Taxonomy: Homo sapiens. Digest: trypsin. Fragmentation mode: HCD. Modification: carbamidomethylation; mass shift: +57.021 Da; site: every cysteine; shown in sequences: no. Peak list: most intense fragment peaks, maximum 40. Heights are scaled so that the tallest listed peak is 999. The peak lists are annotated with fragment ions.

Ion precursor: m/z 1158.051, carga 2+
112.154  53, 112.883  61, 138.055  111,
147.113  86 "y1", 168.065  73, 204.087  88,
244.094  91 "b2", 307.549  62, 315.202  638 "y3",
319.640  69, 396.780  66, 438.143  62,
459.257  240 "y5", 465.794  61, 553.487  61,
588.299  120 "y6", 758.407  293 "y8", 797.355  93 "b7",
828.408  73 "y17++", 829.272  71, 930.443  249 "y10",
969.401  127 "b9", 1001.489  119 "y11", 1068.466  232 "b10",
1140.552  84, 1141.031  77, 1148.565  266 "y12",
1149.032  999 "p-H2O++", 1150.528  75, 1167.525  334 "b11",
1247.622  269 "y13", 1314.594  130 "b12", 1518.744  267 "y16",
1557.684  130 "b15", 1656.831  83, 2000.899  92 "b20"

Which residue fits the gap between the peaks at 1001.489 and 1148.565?
A residue mass of 147.068, that of phenylalanine (F), matches the observed gap of 147.076.

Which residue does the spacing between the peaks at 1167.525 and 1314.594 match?
Gap of 147.069 observed, consistent with residue mass 147.068 for phenylalanine (F).

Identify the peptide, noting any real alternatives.
ENIDTSHGDVVFAGDGIEGSPAK
Confidence in the match: almost certain
Not ruled out: none found

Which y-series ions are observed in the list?
y1, y3, y5, y6, y8, y10, y11, y12, y13, y16 and y17.